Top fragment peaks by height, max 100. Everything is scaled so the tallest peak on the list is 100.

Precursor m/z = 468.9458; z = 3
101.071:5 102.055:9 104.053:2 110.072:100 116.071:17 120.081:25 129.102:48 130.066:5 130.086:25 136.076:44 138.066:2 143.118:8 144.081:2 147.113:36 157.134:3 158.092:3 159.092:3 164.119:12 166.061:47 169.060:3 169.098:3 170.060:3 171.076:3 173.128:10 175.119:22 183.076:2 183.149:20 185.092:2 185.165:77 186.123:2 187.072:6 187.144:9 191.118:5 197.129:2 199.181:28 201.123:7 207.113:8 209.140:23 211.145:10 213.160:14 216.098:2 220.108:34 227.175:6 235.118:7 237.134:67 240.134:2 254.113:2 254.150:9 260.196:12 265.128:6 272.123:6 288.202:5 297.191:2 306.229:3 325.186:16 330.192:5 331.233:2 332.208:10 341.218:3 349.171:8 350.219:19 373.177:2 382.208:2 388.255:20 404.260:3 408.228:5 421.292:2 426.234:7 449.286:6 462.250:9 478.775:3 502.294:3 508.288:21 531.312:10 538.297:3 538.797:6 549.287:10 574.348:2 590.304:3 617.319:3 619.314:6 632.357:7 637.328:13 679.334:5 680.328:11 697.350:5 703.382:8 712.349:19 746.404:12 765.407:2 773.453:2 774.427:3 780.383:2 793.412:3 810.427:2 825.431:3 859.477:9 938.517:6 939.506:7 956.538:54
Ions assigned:
y1 +K: 147.113
y2 +L: 260.196
y3 +A: 331.233
y4 +G: 388.255
y5 +E[Methyl]: 531.312
y6 +T: 632.357
y7 +N: 746.404
y8 +L: 859.477
y9 +P: 956.538
y9++: 478.775
b2 +VI: 213.160
b4 +VH: 449.286
b7 +PLN: 773.453
y1-H2O: 129.102
y1-NH3: 130.086
y9-H2O: 938.517
y9-NH3: 939.506
y10-H2O++: 538.297
y10-NH3++: 538.797
a2: 185.165
a4: 421.292
internal-E[Methyl]GA-H2O: 254.113
internal-E[Methyl]GA: 272.123
internal-PLN: 325.186
internal-IVH: 350.219
internal-PLNT: 426.234
imm H: 110.072
Rank 1: VIVHPLNTE[Methyl]GALK
Probability correct: 90%
Next best: none
Modifications: methylation on E9
Molecular formula: C64H109N17O18
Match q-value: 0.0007
From protein: 60S ribosomal protein L25 (NCU06226, Q7SBS9)
Residues: 75-87
Taxon: Neurospora crassa
Order not fixed by the main ion series: V1-I2, V3-H4

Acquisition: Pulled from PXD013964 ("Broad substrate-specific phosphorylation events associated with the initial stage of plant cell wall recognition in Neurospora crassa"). The analysed material came from Neurospora crassa. Conditions of this sample: strain: FGSC 2489; genotype: wild type; medium: Vogel's salts, pre-grown on 2% sucrose; treatment: glucomannodextrins; dose: 2 mM; time: 2 minute. The protein sample was treated with trypsin for digestion. Instrument = Q Exactive.